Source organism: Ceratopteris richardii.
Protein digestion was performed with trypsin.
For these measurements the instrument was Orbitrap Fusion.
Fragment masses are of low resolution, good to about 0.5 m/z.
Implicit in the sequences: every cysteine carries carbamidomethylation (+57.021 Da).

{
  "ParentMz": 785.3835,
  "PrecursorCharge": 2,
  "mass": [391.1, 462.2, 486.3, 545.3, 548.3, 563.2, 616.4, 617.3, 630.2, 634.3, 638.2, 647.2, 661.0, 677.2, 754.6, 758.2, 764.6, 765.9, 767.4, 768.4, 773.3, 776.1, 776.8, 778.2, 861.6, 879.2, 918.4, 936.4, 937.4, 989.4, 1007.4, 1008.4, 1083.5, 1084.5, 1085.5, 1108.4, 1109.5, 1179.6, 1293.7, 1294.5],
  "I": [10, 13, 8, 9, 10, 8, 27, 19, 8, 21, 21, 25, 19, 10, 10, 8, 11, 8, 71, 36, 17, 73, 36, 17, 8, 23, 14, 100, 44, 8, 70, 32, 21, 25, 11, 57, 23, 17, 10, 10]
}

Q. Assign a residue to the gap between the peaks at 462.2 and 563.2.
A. Taking the difference yields 101.0, in agreement with threonine (T), residue mass 101.0.

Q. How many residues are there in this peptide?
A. The peptide is 14 residues long.

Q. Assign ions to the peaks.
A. y4 (548.3); y5 (677.2); y6 (778.2); y7 (879.2); y8 (936.4); y9 (1007.4); y10 (1108.4); y11 (1179.6); y12 (1293.7); y12++ (647.2); b3 (391.1); b4 (462.2); b5 (563.2); b6 (634.3); y7-H2O (861.6); y8-H2O (918.4); y9-H2O (989.4); b5-H2O (545.3); b6-H2O (616.4); p-H2O++ (776.1); y8 13C (937.4); y9 13C (1008.4); y10 13C (1109.5)

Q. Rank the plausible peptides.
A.
- YLNATAGTTEEMLR, probability 99%

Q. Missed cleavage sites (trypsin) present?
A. Zero.

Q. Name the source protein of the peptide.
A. Ribulose bisphosphate carboxylase large chain (rbcL, A0A097A054), residues 239 to 252 (shared; other genes: 1).

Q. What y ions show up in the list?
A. y4, y5, y6, y7, y8, y9, y10, y11 and y12.

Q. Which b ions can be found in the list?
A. b3, b4, b5 and b6.